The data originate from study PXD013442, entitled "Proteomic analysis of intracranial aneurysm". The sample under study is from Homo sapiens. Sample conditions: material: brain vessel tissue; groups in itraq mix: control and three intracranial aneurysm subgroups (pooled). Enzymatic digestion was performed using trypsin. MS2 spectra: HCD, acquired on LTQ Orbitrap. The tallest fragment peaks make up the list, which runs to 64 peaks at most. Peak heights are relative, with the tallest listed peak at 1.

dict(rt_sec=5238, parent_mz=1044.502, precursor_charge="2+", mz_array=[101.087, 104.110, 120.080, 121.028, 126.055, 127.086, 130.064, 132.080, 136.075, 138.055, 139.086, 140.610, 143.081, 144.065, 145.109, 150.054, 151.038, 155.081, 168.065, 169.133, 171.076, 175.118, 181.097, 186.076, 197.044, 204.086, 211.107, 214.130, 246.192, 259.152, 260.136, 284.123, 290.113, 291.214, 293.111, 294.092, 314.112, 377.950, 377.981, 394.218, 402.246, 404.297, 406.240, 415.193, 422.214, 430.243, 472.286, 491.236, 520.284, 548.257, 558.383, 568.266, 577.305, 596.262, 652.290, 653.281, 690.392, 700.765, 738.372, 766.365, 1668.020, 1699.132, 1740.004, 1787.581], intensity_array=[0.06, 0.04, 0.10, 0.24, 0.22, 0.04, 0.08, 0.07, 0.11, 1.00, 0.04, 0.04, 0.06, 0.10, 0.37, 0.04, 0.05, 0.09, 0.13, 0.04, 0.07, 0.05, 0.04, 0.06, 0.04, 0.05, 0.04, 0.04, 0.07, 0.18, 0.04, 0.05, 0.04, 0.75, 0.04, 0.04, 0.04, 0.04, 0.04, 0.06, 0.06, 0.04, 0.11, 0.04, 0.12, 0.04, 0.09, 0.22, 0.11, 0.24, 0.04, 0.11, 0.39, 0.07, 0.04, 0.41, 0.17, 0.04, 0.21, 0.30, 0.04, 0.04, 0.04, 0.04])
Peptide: [iTRAQ4plex]-NYC[Propionamide]GLPGEYWLGNDK[iTRAQ4plex]
Estimated confidence: 90%
Other possibilities: none found
Mods: an iTRAQ 4-plex tag on the N-terminus, propionamide on C3 and an iTRAQ 4-plex tag on K15
Monoisotopic mass: 2087.0026 Da
Source protein: Fibrinogen beta chain (FGB, P02675)
Location: 314-328
Species: Homo sapiens
Precursor neutral mass: 2086.989 Da
Order taken from the database: P6-W10
Assignments: 127.086: internal PG-28 | 136.075: imm. Y | 145.109: cleaved tag | 155.081: internal PG | 259.152: b1 | 284.123: internal PGE | 291.214: y1 | 293.111: internal EY | 394.218: a2 | 406.240: y2 | 422.214: b2 | 520.284: y3 | 568.266: a3 | 577.305: y4 | 596.262: b3 | 653.281: b4 | 690.392: y5 | 738.372: y12-17^2+ | 766.365: b5